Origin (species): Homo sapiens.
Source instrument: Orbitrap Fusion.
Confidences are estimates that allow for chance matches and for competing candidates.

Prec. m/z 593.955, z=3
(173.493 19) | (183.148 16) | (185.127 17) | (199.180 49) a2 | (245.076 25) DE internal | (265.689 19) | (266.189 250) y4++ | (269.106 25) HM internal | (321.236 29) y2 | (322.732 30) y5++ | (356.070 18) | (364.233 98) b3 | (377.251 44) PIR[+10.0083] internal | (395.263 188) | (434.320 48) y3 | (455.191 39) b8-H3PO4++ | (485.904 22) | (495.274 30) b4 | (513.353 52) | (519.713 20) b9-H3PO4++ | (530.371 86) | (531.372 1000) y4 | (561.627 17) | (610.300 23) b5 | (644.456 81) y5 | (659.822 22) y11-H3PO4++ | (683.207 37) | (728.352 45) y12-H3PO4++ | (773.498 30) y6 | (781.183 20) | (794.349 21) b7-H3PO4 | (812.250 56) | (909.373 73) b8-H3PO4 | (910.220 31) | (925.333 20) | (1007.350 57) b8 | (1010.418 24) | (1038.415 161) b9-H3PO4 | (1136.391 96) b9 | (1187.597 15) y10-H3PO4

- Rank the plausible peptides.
  LLHMDS[+79.9663]DDEIPIR[+10.0083]K[+8.0142] (prob. 0.99)

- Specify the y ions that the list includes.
  y2, y3, y4, y5 and y6.

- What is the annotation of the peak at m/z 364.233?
  Ion b3 is the peak at m/z 364.233: the first 3 residues (LLH), charge 1+.